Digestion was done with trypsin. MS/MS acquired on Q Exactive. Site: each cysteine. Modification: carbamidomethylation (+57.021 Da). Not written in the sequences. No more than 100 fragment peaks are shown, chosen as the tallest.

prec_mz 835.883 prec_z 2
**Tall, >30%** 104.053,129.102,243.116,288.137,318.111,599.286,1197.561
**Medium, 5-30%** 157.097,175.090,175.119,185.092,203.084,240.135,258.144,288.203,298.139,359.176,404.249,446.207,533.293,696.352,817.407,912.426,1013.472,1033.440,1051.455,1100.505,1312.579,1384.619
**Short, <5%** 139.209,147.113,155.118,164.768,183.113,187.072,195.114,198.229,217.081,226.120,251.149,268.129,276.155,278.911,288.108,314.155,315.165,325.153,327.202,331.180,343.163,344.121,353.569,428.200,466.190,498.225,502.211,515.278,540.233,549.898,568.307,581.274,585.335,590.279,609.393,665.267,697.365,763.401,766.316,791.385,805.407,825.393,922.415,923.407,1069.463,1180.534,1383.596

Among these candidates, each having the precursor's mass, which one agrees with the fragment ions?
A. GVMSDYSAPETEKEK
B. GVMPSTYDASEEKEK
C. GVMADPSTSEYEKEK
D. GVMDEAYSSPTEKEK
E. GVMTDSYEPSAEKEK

C fits best. Ion types: b and y; matched: 6 for A, 7 for B, 15 for C, 7 for D and 6 for E.

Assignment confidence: 99%
Annotation:
- 104.05: Imm-M
- 129.10: a2
- 147.11: y1
- 157.10: b2
- 175.09: int(MA-28)
- 185.09: int(PS)
- 187.07: int(AD)
- 203.08: int(MA)
- 217.08: int(SE)
- 258.14: y2-18
- 276.16: y2
- 288.14: b3
- 318.11: int(MAD)
- 331.18: a4
- 359.18: b4
- 404.25: y3
- 502.21: int(PSTSE)
- 515.28: y4-18
- 533.29: y4
- 590.28: y10-18(2+)
- 599.29: y10(2+)
- 696.35: y5
- 825.39: y6
- 912.43: y7
- 1013.47: y8
- 1100.51: y9
- 1180.53: y10-17
- 1197.56: y10
- 1312.58: y11